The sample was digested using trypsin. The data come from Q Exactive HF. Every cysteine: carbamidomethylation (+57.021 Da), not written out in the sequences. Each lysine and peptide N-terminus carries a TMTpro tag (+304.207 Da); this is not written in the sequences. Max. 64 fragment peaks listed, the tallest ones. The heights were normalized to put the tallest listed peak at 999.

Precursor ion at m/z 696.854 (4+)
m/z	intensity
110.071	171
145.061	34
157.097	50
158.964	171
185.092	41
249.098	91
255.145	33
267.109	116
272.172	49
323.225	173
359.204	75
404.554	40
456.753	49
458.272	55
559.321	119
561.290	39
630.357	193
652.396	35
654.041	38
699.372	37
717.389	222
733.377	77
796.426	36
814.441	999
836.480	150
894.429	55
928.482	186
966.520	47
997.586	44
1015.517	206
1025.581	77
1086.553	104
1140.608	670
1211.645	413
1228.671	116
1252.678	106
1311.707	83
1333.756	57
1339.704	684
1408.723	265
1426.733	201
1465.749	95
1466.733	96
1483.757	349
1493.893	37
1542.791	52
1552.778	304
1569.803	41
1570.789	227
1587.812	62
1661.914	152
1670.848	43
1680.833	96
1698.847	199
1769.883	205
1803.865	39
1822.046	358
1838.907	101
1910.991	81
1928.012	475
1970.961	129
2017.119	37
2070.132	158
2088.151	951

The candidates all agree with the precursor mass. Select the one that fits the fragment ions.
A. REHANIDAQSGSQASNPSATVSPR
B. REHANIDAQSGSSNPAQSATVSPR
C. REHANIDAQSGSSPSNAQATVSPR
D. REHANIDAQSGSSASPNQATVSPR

Candidate A. b and y ions matched: 22 for A, 15 for B, 14 for C and 14 for D.

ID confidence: almost certain, 99%
Interpreted peaks: 814.441 -> y8; 1339.704 -> b9; 1140.608 -> b7; 1211.645 -> b8; 1483.757 -> b11; 1552.778 -> b12-H2O; 1408.723 -> b10-H2O; 1570.789 -> b12; 717.389 -> y7; 1015.517 -> y10; 1769.883 -> b14; 1426.733 -> b10; 1698.847 -> b13; 630.357 -> y6; 928.482 -> y9; 110.071 -> imm H; 1970.961 -> b16; 559.321 -> y5; 267.109 -> internal EH; 1086.553 -> y11; 1838.907 -> b15-H2O; 1680.833 -> b13-H2O; 1466.733 -> b11-NH3; 1465.749 -> b11-H2O; 249.098 -> internal EH-H2O; 1311.707 -> a9; 733.377 -> b11-H2O++; 1025.581 -> b6; 359.204 -> y3; 458.272 -> y4; 1542.791 -> a12; 157.097 -> internal PS-CO; 272.172 -> y2; 456.753 -> b5++; 997.586 -> a6; 1670.848 -> a13; 185.092 -> internal PS; 404.554 -> b8+++; 699.372 -> y7-H2O; 796.426 -> y8-H2O; 145.061 -> internal SG; 255.145 -> y2-NH3